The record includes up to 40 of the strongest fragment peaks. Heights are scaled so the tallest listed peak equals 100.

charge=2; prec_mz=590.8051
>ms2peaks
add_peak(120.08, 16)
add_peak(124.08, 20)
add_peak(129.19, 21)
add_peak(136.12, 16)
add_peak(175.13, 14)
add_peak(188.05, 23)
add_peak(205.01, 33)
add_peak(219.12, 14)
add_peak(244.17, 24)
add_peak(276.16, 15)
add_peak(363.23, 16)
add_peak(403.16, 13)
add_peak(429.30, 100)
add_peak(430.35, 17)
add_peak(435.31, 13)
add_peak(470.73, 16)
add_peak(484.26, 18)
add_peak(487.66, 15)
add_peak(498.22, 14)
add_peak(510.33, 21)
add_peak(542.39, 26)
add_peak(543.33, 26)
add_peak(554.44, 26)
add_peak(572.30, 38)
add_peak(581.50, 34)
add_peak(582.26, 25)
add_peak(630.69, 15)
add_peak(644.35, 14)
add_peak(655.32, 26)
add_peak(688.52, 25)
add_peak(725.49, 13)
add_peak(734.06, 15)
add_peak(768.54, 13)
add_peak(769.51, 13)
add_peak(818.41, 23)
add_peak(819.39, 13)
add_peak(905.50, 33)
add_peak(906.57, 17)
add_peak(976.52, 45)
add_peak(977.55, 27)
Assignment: GM(+15.99)ASYLLPGQK [very strong, 99%]
Modified residues: oxidation on M2
Chemical formula: C52H85N13O16S
Calculated mass: 1179.5958 Da
Explained intensity: 49%
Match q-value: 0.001
Organism: Homo sapiens
Labelled peaks:
136.12 Imm-Y
205.01 b2
276.16 b3
363.23 b4
429.30 y4
430.35 y4 iso1
542.39 y5
581.50 p-H2O++
655.32 y6
818.41 y7
819.39 y7 iso1
905.50 y8
906.57 y8 iso1
976.52 y9
977.55 y9 iso1

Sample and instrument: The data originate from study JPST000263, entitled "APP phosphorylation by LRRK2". The sample under study is from Homo sapiens. In vitro kinase assay testing whether LRRK2 phosphorylates amyloid precursor protein (APP751), with phosphosites mapped by LC-MS/MS and quantification of the T724-containing peptide. Sample conditions: material: recombinant APP751 protein, in vitro kinase reaction; treatment: LRRK2 wild-type full-length kinase assay; extract: in-gel digest (SDS-PAGE). Enzyme used for proteolysis: trypsin. The instrument in this experiment was Orbitrap Fusion. Fragments were measured at unit resolution, so match them within 0.5 m/z.